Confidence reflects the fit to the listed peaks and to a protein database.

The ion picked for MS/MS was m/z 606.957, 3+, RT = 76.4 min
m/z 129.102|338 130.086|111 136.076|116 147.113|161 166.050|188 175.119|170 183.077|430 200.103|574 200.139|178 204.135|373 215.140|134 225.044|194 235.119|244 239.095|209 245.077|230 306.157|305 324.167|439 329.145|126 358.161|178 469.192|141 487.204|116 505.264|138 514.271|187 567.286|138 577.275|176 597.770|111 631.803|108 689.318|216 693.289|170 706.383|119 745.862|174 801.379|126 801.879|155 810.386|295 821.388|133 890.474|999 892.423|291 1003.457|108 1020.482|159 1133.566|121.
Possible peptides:
1) AQELDELQAKDQMDGK (99%)
Elemental formula: C74H123N21O30S; Theoretical neutral mass: 1817.8465 Da; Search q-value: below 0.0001; From protein: Glutamyl-tRNA(Gln) amidotransferase subunit A (gatA, Q9RF07); Location: 55-70; Species: Staphylococcus aureus; Residues whose order the peaks leave open: A1-Q2, D11-D14
Interpreted peaks:
m/z 129.102|338[y1-H2O] 130.086|111[y1-NH3] 136.076|116[?] 147.113|161[y1] 166.050|188[?] 175.119|170[?] 183.077|430[b2-NH3] 200.103|574[b2] 200.139|178[AK internal] 204.135|373[y2] 215.140|134[?] 225.044|194[?] 235.119|244[?] 239.095|209[?] 245.077|230[DE internal] 306.157|305[?] 324.167|439[?] 329.145|126[b3] 358.161|178[ELD internal] 469.192|141[?] 487.204|116[ELDE internal] 505.264|138[?] 514.271|187[?] 567.286|138[y10++] 577.275|176[?] 597.770|111[?] 631.803|108[y11++] 689.318|216[y12++] 693.289|170[y6] 706.383|119[?] 745.862|174[y13++] 801.379|126[y14-H2O++] 801.879|155[y14-NH3++] 810.386|295[y14++] 821.388|133[y7] 890.474|999[?] 892.423|291[y8] 1003.457|108[y9-NH3] 1020.482|159[y9] 1133.566|121[y10].

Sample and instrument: The sample was prepared from Staphylococcus aureus. Cytoplasmic protein extracts from cells grown 6 h, trypsin digestion, label-free spectral count nanoLC-MS/MS (TripleTOF 5600 or Q Exactive), in triplicate. Recorded for this sample: material: cytoplasmic proteins; method: label-free nanoLC-MS/MS. Digestion was done with trypsin.